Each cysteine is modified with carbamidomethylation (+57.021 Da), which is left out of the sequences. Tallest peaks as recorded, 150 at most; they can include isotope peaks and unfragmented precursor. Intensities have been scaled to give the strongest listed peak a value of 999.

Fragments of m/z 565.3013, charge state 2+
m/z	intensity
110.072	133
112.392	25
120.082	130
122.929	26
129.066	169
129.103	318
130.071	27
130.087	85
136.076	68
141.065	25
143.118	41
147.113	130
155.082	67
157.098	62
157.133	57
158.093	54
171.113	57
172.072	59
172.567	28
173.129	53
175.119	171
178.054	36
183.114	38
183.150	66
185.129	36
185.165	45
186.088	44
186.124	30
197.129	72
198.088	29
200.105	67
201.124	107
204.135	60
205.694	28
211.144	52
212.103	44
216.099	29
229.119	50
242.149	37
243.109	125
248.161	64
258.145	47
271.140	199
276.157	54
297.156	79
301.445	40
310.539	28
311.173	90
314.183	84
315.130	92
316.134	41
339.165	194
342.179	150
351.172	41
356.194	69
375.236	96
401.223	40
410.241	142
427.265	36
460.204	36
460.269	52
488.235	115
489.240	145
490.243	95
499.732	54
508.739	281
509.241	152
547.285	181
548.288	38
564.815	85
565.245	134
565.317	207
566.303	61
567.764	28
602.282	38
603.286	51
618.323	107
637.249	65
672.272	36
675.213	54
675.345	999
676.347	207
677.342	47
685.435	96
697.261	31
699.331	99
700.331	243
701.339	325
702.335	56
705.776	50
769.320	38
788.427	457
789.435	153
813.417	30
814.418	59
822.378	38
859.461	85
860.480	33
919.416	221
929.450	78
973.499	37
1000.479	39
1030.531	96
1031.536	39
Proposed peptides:
1. VGNALGAGDTVR - 99%
Molecular formula: C46H80N16O17
Precursor mass error: -0.6 ppm
Share of listed intensity explained: 38%
Cleavages seen: 9 of 11
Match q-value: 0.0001
Observed mass: 1128.588 Da
Stretches of unproven order: G8-D9, T10-V11
Annotated peaks: 129.103 a2, 157.098 b2, 158.093 y1-NH3, 175.119 y1, 186.088 GAG internal, 242.149 ALG internal, 243.109 GNA internal, 271.140 b3, 314.183 a4, 342.179 b4, 356.194 GNAL internal, 375.236 y3, 547.285 y5, 548.288 y5 isotope, 618.323 y6, 675.345 y7, 676.347 y7 isotope, 788.427 y8, 789.435 y8 isotope, 859.461 y9, 1030.531 y11, 1031.536 y11 isotope

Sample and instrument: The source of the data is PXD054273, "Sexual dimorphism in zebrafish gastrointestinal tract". Sample organism: Danio rerio. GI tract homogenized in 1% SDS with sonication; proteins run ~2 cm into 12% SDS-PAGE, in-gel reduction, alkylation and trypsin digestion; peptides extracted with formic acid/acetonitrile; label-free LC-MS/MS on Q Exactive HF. The protease used was trypsin. MS2 spectra: HCD, acquired on Q Exactive HF.